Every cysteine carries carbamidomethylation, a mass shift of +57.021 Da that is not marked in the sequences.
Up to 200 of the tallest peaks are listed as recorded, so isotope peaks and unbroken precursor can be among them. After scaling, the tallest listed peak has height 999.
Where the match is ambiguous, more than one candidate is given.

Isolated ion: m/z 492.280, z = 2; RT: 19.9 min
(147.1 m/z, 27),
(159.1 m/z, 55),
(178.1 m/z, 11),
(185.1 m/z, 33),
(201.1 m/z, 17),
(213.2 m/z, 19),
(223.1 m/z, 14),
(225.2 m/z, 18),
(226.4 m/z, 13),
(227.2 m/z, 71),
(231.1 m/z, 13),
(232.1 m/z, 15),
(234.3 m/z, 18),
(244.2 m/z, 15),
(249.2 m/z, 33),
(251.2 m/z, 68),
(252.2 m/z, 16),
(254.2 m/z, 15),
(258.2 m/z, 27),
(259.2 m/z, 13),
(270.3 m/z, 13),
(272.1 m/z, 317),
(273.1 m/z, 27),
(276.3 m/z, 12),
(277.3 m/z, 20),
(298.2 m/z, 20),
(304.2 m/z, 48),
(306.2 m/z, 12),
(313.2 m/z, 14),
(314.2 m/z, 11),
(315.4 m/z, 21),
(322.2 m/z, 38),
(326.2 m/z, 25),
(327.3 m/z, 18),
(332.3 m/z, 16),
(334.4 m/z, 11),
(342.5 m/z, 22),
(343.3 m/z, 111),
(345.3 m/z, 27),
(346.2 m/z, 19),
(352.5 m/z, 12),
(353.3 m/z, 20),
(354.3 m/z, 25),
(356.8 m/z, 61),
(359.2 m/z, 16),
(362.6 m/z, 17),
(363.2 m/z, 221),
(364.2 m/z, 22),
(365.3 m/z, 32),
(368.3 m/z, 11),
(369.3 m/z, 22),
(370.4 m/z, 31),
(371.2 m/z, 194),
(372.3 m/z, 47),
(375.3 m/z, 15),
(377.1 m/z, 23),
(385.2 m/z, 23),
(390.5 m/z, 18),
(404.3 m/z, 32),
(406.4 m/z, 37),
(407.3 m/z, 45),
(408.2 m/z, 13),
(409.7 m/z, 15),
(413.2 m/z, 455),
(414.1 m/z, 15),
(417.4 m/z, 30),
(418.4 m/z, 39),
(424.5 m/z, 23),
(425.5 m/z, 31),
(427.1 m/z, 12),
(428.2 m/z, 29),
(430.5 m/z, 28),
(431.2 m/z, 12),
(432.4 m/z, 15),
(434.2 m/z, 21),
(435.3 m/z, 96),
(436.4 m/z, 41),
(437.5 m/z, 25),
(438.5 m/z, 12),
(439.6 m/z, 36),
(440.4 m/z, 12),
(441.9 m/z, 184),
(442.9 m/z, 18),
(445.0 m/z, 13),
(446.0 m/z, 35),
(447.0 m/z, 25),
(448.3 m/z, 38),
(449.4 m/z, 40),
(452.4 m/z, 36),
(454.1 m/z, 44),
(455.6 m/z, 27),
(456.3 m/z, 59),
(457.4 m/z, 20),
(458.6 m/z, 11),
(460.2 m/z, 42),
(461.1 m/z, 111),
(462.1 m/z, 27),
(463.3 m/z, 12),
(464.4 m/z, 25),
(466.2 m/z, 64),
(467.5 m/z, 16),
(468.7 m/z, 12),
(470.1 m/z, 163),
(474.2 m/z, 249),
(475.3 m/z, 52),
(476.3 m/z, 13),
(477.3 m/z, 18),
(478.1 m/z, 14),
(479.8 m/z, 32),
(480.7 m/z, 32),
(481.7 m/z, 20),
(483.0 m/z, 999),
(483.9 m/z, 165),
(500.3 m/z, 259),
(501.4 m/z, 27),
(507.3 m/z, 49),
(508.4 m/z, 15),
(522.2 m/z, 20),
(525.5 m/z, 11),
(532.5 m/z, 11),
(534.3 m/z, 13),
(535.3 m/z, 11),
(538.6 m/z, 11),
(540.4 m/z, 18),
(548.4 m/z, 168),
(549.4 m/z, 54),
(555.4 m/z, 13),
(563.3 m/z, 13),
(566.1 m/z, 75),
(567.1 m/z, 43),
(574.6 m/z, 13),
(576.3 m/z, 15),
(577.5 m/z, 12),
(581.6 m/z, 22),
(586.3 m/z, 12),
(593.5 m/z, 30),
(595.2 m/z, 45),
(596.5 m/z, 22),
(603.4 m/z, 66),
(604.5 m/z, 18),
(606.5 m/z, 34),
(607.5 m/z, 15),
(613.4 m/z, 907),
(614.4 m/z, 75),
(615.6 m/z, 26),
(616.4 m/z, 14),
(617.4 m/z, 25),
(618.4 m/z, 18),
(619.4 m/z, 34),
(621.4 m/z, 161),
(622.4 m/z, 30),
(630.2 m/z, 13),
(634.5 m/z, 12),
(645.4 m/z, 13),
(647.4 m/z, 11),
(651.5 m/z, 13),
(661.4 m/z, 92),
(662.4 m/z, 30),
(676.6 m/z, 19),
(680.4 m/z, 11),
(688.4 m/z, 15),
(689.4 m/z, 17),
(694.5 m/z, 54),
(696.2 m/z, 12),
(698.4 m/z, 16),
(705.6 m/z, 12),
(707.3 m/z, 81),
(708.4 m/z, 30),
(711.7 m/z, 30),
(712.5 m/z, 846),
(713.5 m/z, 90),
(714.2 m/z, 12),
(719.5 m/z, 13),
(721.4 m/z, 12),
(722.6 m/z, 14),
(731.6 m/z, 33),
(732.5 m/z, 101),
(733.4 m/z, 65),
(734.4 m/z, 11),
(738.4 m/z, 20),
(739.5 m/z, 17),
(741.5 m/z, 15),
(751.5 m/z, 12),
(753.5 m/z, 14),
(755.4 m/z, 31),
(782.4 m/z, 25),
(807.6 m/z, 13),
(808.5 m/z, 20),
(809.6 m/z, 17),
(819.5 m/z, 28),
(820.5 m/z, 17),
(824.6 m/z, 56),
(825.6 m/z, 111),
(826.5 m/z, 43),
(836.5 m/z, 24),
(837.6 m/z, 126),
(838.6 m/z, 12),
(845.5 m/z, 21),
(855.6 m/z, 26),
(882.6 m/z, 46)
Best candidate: TGLVIHSEK
Match probability: 0.99
Lower-ranked matches: -
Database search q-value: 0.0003
Taxon: Bacillus subtilis
Precursor neutral mass: 982.545 Da
Peaks accounted for: [(147.1, "y1"), (363.2, "y3"), (500.3, "y4"), (613.4, "y5"), (712.5, "y6"), (825.6, "y7"), (413.2, "y7 2+"), (882.6, "y8"), (441.9, "y8 2+"), (159.1, "b2"), (272.1, "b3"), (371.2, "b4"), (621.4, "b6"), (837.6, "b8"), (258.2, "y2-H2O"), (694.5, "y6-H2O"), (808.5, "y7-NH3"), (343.3, "a4"), (483.0, "precursor-H2O 2+"), (364.2, "y3 isotope"), (372.3, "b4 isotope"), (501.4, "y4 isotope"), (614.4, "y5 isotope"), (622.4, "b6 isotope"), (713.5, "y6 isotope"), (826.5, "y7 isotope"), (838.6, "b8 isotope")]

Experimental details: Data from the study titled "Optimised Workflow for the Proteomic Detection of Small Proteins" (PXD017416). The biological material was derived from Bacillus subtilis subsp. subtilis str. 168. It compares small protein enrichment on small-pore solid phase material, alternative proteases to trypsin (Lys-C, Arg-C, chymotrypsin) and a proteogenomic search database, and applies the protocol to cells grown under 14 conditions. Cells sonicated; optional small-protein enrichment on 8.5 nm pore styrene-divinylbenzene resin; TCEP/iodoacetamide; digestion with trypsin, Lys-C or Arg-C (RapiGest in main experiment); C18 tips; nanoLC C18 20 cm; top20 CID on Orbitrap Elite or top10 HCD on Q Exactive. The sample: strain: 168 trp+; material: cells; extract: trypsin digest; method: LTQ Orbitrap Elite, CID. The proteins underwent trypsin digestion. Ion dissociation was performed by CID. Expect fragment mass errors of up to 0.5 m/z.